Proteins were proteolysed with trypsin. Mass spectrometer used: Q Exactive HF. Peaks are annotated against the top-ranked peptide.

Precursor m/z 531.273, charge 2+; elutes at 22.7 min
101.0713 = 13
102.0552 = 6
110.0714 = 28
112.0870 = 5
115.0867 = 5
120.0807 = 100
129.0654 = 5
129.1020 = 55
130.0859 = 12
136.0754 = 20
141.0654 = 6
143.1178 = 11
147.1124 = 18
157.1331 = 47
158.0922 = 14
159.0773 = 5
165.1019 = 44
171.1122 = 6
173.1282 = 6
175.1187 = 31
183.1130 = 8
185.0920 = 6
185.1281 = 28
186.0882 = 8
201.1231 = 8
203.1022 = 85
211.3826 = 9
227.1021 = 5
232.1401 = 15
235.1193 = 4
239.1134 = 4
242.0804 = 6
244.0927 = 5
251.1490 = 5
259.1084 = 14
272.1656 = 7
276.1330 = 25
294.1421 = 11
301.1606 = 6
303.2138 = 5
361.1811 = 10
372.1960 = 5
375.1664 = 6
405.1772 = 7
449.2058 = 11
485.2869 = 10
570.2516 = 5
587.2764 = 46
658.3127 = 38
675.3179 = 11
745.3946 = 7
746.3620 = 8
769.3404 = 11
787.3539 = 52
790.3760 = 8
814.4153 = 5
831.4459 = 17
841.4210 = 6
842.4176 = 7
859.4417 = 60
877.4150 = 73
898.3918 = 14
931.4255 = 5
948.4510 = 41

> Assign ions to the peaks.
112.0870: imm. R-NH3, 136.0754: imm. Y, 157.1331: a2, 185.0920: y2-H2O, 185.1281: b2, 203.1022: y2, 301.1606: int(SGR), 372.1960: int(ASGR), 375.1664: int(PYN), 485.2869: b5, 745.3946: b7, 790.3760: y7, 831.4459: a8, 842.4176: b8-NH3, 859.4417: b8, 877.4150: y8, 931.4255: y9-NH3, 948.4510: y9

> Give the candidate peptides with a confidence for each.
1) IASGRPYNPS (0.99)